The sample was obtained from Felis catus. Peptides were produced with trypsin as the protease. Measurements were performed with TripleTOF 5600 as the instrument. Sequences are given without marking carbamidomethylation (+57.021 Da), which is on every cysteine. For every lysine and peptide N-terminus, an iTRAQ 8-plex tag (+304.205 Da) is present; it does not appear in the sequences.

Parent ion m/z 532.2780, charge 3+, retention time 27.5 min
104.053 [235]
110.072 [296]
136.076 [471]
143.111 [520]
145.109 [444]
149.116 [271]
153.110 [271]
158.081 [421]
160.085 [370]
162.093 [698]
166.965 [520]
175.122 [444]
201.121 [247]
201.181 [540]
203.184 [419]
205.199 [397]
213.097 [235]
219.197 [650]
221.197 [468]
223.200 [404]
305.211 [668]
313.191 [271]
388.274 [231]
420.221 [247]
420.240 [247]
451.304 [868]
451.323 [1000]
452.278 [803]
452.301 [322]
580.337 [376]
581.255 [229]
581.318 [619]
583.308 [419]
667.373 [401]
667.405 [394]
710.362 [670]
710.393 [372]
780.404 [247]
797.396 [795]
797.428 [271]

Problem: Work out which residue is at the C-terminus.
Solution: K, that is, lysine.

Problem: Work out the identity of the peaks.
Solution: 104.05: M immonium | 305.21: cleaved tag | 451.32: y1 | 452.28: b1 | 581.32: b2 | 710.36: b3 | 797.40: b4

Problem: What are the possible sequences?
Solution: FEESMSEK 99%